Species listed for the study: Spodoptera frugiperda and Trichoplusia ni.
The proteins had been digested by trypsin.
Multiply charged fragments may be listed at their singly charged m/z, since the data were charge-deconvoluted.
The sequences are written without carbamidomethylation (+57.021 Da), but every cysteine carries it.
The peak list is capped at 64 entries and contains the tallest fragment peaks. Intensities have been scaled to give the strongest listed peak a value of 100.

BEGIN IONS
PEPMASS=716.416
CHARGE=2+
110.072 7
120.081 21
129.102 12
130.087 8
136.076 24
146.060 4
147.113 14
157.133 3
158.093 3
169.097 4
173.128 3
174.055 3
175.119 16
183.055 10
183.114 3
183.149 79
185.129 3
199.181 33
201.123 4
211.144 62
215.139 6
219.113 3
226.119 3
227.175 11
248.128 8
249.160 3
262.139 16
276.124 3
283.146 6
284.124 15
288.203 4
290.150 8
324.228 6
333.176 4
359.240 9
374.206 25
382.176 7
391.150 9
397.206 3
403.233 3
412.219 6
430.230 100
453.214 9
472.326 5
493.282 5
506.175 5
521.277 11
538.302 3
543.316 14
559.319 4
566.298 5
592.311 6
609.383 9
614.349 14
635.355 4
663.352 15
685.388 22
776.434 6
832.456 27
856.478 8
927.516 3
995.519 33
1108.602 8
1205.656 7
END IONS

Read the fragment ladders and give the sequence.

The precursor appears at m/z 716.416 with charge 2+; its neutral mass is 1430.817 Da.

In the y series, reading runs from the C-terminus and begins at water plus a proton (19.018):
y1 147.113: +128.095 = K
y2 262.139: +115.026 = D
y3 333.176: +71.037 = A
y4 430.230: +97.054 = P
y5 543.316: +113.086 = L/I
y6 614.349: +71.033 = A
y7 685.388: +71.039 = A
y8 832.456: +147.068 = F
y9 995.519: +163.063 = Y
y10 1108.602: +113.083 = L/I
y11 1205.656: +97.054 = P
From the last y ion to the intact peptide (MH+): 226.17 = a mass that would fit L/I + L/I

b series, read from the N-terminus, starting from a proton (1.007):
b2 227.175: +226.168 = a mass that would fit L/I + L/I
b3 324.228: +97.053 = P

So far the sequence reads [226.168 Da]PLYFAALPADK, with masses in place of the unread parts. Any L could be I.

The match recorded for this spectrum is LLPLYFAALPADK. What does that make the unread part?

LL weighs 226.168, for the gap of 226.168.
Whole peptide: calculated 1430.817 Da, measured 1430.817.

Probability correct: 99%
Peak assignments: y1 at 147.113, y2 at 262.139, y3 at 333.176, y4 at 430.230, y5 at 543.316, y6 at 614.349, y7 at 685.388, y8 at 832.456, y9 at 995.519, y10 at 1108.602, y11 at 1205.656, b2 at 227.175, b3 at 324.228, y1-18 at 129.102, y1-17 at 130.087, y4-18 at 412.219, a2 at 199.181, internal AL-28 at 157.133, internal PA at 169.097, internal LP-28 at 183.149, internal AL at 185.129, internal LP at 211.144, internal FA at 219.113, internal PAD at 284.124, internal FAA at 290.150, internal PLY at 374.206, internal YFA at 382.176, internal LPAD at 397.206, internal FAAL at 403.233, internal YFAA at 453.214, internal PLYF at 521.277, internal PLYFA at 592.311, internal PLYFAA at 663.352, immonium F at 120.081, immonium Y at 136.076